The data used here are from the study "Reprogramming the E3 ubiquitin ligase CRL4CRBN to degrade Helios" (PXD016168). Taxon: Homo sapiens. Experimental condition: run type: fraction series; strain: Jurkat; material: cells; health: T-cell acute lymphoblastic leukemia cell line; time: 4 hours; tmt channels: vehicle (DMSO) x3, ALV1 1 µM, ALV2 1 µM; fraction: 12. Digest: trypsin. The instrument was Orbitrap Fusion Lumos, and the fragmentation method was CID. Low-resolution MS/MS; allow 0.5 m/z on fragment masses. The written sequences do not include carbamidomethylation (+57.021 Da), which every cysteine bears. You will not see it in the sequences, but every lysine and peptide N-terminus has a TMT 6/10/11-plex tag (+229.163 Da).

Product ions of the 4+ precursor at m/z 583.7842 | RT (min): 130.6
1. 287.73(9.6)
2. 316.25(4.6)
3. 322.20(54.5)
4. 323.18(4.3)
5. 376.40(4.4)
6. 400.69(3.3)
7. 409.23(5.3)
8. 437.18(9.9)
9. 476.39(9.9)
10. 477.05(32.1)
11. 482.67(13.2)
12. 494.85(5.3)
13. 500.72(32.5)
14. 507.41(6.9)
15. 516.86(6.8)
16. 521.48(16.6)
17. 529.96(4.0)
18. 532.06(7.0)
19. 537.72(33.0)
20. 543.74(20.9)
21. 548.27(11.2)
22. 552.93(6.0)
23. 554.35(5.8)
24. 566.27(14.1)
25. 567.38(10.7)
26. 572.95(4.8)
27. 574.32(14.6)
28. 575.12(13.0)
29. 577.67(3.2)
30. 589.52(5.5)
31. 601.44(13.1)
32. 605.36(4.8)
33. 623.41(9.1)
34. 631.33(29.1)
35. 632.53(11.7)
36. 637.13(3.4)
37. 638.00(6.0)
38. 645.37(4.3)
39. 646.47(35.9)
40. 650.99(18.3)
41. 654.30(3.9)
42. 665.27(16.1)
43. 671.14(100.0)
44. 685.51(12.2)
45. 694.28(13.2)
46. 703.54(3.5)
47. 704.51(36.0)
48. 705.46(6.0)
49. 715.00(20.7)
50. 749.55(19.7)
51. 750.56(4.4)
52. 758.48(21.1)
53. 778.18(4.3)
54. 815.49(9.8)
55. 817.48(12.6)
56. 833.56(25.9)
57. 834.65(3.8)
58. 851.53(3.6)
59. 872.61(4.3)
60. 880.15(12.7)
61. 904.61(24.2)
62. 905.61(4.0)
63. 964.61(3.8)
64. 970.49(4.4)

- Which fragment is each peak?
  322.20  y2 +FR
437.18  y3 +D
574.32  y4 +H
287.73  y4 2+
631.33  y5 +G
316.25  y5 2+
817.48  y6 +W
409.23  y6 2+
516.86  y8 2+ +SQ
566.27  y9 2+ +V
646.47  y10 2+ +C
715.00  y11 2+ +H
477.05  y11 3+
500.72  y12 3+ +A
543.74  y13 3+ +E
872.61  y14 2+ +D
476.39  b2 +FV
589.52  b3 +I
704.51  b4 +D
833.56  b5 +E
904.61  b6 +A
521.48  b7 2+ +H
601.44  b8 2+ +C
650.99  b9 2+ +V
694.28  b10 2+ +S
758.48  b11 2+ +Q
851.53  b12 2+ +W
880.15  b13 2+ +G
671.14  b15 3+ +HD
685.51  b10-H2O 2+
749.55  b11-H2O 2+
705.46  b4 isotope
834.65  b5 isotope
905.61  b6 isotope

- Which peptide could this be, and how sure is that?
  FVIDEAHCVSQWGHDFR [0.99]

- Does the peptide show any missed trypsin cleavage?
  No, none.

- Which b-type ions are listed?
  b2, b3, b4, b5, b6, b7, b8, b9, b10, b11, b12, b13 and b15.

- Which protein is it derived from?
  RecQ-like DNA helicase BLM (BLM, P54132), residues 792 to 808.